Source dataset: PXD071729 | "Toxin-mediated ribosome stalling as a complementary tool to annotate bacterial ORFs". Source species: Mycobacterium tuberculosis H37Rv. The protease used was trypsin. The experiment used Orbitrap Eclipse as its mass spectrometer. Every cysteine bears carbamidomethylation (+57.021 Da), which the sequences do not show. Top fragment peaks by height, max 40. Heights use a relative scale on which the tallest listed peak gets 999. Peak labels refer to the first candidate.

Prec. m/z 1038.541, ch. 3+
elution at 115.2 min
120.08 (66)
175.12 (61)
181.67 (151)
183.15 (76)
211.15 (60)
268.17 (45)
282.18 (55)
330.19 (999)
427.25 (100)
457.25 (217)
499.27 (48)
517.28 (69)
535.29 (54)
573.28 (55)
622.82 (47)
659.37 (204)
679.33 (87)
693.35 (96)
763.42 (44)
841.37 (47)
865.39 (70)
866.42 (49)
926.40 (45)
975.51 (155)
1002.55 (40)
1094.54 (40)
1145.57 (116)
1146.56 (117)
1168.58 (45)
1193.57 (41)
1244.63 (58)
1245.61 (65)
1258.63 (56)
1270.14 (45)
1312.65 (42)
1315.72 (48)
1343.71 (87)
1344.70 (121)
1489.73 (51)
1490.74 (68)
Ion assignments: 175.12 is y1+ +R, 693.35 is y5+, 865.39 is y7+ +GD, 1489.73 is y13+, 1145.57 is b11+, 573.28 is b11++, 1244.63 is b12+ +V, 622.82 is b12++, 1343.71 is b13+ +V, 1002.55 is b20-NH3++, 120.08 is imm(F), 1146.56 is b11+ isotope, 1344.70 is b13+ isotope, 1490.74 is y13+ isotope
Best candidate: LTFRPADSAADVVPIAPISVEVGDGWFQR
Confidence: high, 90%
Chemical formula: C142H217N37O42 | Monoisotopic mass: 3112.5982 Da | Matched intensity: 27% | Backbone bonds with an ion: 7 of 28 | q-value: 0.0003 | From protein: L,D-transpeptidase 5 (lprQ, P9WKV3) | Position in protein: 67-95 | Organism: Mycobacterium tuberculosis | Neutral mass: 3112.601 Da | Order not fixed by the main ion series: L1-D11, P14-A16, P17-V22, G23-D24, G25-Q28